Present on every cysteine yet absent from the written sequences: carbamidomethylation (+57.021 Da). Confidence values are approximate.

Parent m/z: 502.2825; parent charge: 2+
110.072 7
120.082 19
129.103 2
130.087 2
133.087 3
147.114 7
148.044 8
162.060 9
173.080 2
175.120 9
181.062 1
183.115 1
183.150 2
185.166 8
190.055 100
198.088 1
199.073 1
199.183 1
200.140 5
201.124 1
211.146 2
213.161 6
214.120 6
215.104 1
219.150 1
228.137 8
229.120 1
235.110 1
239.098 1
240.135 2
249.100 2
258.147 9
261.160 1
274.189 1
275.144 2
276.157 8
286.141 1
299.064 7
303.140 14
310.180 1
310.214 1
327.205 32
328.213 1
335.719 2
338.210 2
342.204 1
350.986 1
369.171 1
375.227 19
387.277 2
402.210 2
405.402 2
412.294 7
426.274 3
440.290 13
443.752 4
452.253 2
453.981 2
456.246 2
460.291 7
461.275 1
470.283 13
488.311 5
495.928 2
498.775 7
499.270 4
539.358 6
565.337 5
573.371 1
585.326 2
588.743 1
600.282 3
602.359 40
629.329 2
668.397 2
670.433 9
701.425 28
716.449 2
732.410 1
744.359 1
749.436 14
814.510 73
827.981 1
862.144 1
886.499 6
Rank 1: [Acetyl]-M[Oxidation]LVNIVEK
Conf.: high
Monoisotopic mass: 1002.5420 Da
Precursor error: +8.4 ppm
Bonds covered: 7 of 7
Species: Homo sapiens
Neutral mass: 1002.550 Da
Residues the ladder does not order: none
Ions assigned:
- 147.114: y1
- 276.157: y2
- 375.227: y3
- 488.311: y4
- 602.359: y5
- 701.425: y6
- 814.510: y7
- 190.055: b1
- 303.140: b2
- 402.210: b3
- 129.103: y1-H2O
- 130.087: y1-NH3
- 258.147: y2-H2O
- 585.326: y5-NH3
- 338.210: b3-CH4SO
- 452.253: b4-CH4SO
- 565.337: b5-CH4SO
- 162.060: a1
- 275.144: a2
- 470.283: precursor-CH4SO++
- 185.166: internal LV-CO
- 200.140: internal NI-CO
- 201.124: internal VE-CO
- 213.161: internal LV
- 214.120: internal VN
- 228.137: internal NI
- 229.120: internal VE
- 327.205: internal LVN
- 342.204: internal IVE
- 426.274: internal VNIV
- 440.290: internal LVNI
- 456.246: internal NIVE

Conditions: Sample: Homo sapiens. Fragmentation used: HCD.